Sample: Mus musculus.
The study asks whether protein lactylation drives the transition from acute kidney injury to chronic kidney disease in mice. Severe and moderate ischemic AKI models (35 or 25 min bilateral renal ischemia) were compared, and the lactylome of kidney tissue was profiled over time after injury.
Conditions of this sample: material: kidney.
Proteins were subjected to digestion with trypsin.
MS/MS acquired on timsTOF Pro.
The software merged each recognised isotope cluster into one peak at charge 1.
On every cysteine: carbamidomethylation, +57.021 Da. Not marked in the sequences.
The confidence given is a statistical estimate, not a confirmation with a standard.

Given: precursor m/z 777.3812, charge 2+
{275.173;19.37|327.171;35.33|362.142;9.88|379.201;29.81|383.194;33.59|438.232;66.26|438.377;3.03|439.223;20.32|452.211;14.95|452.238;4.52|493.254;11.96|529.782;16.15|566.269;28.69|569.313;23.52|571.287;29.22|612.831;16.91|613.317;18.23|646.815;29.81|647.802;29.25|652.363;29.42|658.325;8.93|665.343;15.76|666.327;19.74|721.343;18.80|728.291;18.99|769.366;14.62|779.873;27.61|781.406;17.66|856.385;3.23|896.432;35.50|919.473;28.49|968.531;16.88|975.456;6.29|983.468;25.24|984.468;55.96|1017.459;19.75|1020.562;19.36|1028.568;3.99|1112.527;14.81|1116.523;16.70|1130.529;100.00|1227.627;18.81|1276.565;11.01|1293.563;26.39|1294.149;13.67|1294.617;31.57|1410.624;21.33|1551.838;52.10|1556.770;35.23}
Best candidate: LFYFSDEK(+86.04)YQK
Confidence: high, 90%
Formula: C75H104N14O22; Calculated mass: 1552.7450 Da; Precursor mass error: +1.9 ppm; Explained intensity: 32%; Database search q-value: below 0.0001; Protein: Translocating chain-associated membrane protein 1 (Tram1, Q91V04); Position in protein: 238-248; Taxon: Mus musculus
Fragment annotation:
mz,ion
275.173,y2
438.232,y3
571.287,b4
652.363,y4
658.325,b5
781.406,y5
896.432,y6
983.468,y7
1112.527,y8-H2O
1116.523,b8
1130.529,y8
1276.565,y9-NH3